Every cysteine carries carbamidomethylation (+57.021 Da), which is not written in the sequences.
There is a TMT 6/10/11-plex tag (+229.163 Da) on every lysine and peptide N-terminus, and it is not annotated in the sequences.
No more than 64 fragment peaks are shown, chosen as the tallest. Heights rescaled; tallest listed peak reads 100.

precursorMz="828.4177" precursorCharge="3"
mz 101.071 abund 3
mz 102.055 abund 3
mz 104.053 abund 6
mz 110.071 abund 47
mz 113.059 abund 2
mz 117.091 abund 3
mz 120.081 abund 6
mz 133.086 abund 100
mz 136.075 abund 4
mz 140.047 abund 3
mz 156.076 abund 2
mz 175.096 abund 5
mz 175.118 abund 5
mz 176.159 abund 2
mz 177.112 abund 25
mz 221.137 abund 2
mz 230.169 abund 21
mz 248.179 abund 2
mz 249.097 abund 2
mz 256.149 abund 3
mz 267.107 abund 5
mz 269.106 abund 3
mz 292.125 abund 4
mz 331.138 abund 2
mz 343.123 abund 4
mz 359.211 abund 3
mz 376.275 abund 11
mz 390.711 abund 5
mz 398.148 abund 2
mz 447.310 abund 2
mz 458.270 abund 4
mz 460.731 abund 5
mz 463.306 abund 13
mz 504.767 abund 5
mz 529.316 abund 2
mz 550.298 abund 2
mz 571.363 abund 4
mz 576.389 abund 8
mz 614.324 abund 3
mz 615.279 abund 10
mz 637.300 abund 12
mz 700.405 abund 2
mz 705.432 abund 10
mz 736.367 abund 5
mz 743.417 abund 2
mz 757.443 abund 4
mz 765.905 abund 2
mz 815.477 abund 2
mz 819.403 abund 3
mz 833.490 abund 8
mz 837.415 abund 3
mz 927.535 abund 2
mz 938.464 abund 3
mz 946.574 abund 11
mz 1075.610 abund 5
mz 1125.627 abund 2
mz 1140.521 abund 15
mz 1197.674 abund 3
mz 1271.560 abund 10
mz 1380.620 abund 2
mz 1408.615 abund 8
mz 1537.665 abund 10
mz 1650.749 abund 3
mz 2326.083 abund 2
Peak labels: Q immonium (101.071), E immonium (102.055), M immonium (104.053), H immonium (110.071), Y immonium (136.075), intact tag (230.169), HE-H2O internal (249.097), HE internal (267.107), MH internal (269.106), b(1) (359.211), y(1) (376.275), MHE internal (398.148), y(2) (463.306), y(3) (576.389), b(3) (637.300), y(4) (705.432), b(4) (736.367), y(5)-H2O (815.477), b(5)-H2O (819.403), y(5) (833.490), b(5) (837.415), b(6) (938.464), y(6) (946.574), y(7) (1075.610), b(8) (1140.521), b(9) (1271.560), a(10) (1380.620), b(10) (1408.615), b(11) (1537.665), b(12) (1650.749)
Matches:
1. EYDVTTSDMHELQEISK 99%
Modifications: only the fixed ones
Calculated monoisotopic mass: 2482.2303 Da
Error: +0.4 ppm
Protein: Riboflavin transporter (NEMVEDRAFT_v1g118980, A7SHT7)
Location: 229-245
Species: Nematostella vectensis
Measured neutral mass: 2482.231 Da

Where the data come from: This one is from Nematostella vectensis. Sample details: material: decellularized mesoglea (extracellular matrix). Peptides were produced with trypsin as the protease. Source instrument: Q Exactive.